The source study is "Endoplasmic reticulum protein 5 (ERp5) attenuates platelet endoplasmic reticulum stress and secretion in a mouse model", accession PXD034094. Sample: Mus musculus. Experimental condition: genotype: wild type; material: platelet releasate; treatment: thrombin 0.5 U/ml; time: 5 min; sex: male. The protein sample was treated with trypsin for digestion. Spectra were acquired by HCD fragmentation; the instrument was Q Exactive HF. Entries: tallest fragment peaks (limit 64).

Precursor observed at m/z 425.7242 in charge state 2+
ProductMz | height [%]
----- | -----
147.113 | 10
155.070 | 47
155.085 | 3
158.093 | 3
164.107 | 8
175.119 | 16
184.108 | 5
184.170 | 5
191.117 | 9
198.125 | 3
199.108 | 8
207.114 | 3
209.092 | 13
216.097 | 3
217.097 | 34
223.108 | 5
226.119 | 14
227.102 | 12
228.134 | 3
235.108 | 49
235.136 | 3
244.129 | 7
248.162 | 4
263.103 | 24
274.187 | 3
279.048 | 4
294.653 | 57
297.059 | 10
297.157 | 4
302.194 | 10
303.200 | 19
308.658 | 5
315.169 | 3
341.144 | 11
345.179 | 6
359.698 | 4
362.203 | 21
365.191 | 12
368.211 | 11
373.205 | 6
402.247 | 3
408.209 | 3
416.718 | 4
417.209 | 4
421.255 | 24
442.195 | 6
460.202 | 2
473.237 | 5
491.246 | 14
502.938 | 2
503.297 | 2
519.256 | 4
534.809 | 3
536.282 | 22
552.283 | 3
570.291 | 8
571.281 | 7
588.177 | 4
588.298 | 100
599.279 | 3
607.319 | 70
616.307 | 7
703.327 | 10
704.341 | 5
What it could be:
- DKADFVR (prob. 0.99)
Error: -0.7 ppm
Matched intensity: 26%
Cleavages seen: 6 of 6
Species: Mus musculus
Observed mass: 849.434 Da
Residues the ladder does not order: none
Peak labels:
607.319,y5+
421.255,y3+
536.282,y4+
175.119,y1+
226.119,b2-H2O+
227.102,b2-NH3+
368.211,y6++
244.129,b2+
417.209,p-NH3++
297.157,b3-H2O+
416.718,p-H2O++
359.698,y6-NH3++
519.256,y4-NH3+
158.093,y1-NH3+
274.187,y2+
315.169,b3+